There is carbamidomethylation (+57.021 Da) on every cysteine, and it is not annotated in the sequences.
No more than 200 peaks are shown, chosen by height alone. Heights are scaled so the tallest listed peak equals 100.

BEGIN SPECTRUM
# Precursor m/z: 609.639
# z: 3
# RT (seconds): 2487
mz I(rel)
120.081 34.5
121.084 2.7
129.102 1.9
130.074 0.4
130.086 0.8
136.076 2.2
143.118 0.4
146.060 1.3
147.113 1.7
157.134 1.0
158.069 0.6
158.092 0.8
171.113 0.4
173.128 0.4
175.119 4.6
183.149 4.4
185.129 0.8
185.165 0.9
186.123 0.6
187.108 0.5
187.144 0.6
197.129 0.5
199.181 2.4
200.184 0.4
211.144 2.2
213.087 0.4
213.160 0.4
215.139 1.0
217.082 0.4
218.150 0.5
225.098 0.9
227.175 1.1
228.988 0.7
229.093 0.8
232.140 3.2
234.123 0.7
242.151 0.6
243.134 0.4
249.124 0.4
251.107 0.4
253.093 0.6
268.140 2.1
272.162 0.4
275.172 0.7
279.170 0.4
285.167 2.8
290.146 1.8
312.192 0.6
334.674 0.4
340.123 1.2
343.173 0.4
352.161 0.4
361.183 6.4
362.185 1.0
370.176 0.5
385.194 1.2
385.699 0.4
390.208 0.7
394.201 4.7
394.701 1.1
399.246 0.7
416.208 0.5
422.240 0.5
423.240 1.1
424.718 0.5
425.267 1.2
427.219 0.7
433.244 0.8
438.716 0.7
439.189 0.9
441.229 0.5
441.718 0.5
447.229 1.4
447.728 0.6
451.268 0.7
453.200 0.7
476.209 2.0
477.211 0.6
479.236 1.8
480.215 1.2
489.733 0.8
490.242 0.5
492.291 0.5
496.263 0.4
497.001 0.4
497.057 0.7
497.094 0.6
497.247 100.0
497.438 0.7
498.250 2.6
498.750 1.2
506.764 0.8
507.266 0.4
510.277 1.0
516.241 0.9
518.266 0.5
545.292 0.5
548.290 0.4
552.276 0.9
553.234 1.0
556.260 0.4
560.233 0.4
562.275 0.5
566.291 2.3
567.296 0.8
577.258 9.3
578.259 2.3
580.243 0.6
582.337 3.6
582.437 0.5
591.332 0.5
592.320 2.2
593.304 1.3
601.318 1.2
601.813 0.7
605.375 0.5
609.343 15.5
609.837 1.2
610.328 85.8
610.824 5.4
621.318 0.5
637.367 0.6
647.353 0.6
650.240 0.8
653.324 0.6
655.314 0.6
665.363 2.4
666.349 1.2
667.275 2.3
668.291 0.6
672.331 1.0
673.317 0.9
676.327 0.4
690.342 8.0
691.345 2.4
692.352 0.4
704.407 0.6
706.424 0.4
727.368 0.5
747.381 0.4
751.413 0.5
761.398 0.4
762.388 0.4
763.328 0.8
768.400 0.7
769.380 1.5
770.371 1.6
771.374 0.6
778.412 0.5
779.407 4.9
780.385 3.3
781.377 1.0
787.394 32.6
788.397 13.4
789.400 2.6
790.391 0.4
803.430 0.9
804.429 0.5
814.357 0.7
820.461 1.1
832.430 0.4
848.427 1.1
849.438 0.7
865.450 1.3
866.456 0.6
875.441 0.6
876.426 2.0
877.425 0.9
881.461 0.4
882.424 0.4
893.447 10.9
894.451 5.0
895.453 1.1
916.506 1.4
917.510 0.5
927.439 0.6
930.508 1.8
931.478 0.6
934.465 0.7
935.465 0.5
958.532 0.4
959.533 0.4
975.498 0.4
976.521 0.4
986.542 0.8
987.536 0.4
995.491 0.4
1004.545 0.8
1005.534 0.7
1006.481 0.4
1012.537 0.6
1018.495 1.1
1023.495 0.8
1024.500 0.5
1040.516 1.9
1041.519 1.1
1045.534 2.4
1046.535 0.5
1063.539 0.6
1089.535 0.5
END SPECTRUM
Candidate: ILSHDVNNFPLTDEGR
Probability: 0.99
Mods: none | Elemental formula: C79H123N23O27 | Explained intensity: 40% | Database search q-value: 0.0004
Annotated peaks: imm(F) at 120.081, imm(F) M+1 at 121.084, y1-NH3 at 158.092, y1 at 175.119, int(PL-CO) at 183.149, int(LT-CO) at 187.144, int(LT-H2O) at 197.129, a2 at 199.181, a2 M+1 at 200.184, int(PL) at 211.144, int(LT) at 215.139, int(TD) at 217.082, int(SH) at 225.098, b2 at 227.175, int(NN) at 229.093, y2 at 232.140, int(HD) at 253.093, int(PLT) at 312.192, int(SHD) at 340.123, y3-H2O at 343.173, int(HDV) at 352.161, y3 at 361.183, y3 M+1 at 362.185, y7-H2O++ at 385.194, y7-H2O++ M+1 at 385.699, b7++ at 390.208, y7++ at 394.201, y7++ M+1 at 394.701, int(PLTD) at 427.219, b8-NH3++ at 438.716, b8++ at 447.229, b8++ M+1 at 447.728, b4 at 451.268, y4 at 476.209, y4 M+1 at 477.211, y9-NH3++ at 516.241, int(PLTDE) at 556.260, y5-NH3 at 560.233, b5 at 566.291, b5 M+1 at 567.296, y5 at 577.258, y5 M+1 at 578.259, a6 at 637.367, b6-H2O at 647.353, b6 at 665.363, y6-H2O at 672.331, y6-NH3 at 673.317, y6 at 690.342, y6 M+1 at 691.345, y6 M+2 at 692.352, a7 at 751.413, b7-H2O at 761.398, y7-H2O at 769.380, y7-NH3 at 770.371, y7-NH3 M+1 at 771.374, b7 at 779.407, y7 at 787.394, y7 M+1 at 788.397, y7 M+2 at 789.400, a8 at 865.450, a8 M+1 at 866.456, b8-H2O at 875.441, b8-NH3 at 876.426, b8-NH3 M+1 at 877.425, b8 at 893.447, b8 M+1 at 894.451, b8 M+2 at 895.453, y8 at 934.465, y8 M+1 at 935.465, b9-NH3 at 1023.495, b9-NH3 M+1 at 1024.500, b9 at 1040.516, b9 M+1 at 1041.519

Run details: Conditions of this sample: organism: Metallosphaera javensis and Candidatus Micrarchaeota ARM-1; material: whole cells; treatment: co-culture with symbiont ARM-1. Cleaved with trypsin. Instrument: Orbitrap Exploris 480; fragmentation: HCD.